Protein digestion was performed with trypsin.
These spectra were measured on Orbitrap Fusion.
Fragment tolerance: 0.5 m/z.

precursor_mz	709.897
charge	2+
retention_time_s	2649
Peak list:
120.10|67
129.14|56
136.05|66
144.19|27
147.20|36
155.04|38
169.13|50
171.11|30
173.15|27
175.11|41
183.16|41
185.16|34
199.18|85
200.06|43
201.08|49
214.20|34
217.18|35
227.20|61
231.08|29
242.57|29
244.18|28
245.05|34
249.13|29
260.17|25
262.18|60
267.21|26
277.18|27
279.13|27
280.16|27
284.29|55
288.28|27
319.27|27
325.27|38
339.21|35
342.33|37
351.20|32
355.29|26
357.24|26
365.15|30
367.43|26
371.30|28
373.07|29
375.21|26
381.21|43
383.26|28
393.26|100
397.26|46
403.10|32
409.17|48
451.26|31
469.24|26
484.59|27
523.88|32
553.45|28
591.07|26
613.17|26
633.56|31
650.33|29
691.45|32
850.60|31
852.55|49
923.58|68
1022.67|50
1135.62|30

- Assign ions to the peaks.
  - 120.10: immonium F
- 129.14: y(1)-H2O
- 147.20: y(1)
- 171.11: b(2)
- 260.17: y(2)
- 284.29: b(3)
- 371.30: y(3)-NH3
- 383.26: y(6)++
- 397.26: b(4)
- 650.33: y(5)
- 852.55: y(7)
- 923.58: y(8)
- 1022.67: y(9)
- 1135.62: y(10)

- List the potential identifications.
  GLILVASDFDQIK
Probability: 0.99

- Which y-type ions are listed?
  y1, y2, y5, y6, y7, y8, y9 and y10.

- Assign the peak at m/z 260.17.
  Assignment for m/z 260.17: y(2), i.e. the last 2 residues (IK), charge 1+.

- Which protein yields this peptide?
  Threonylcarbamoyl-AMP synthase (tsaC, P57561), residues 42 to 54.

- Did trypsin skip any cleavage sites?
  No site was missed.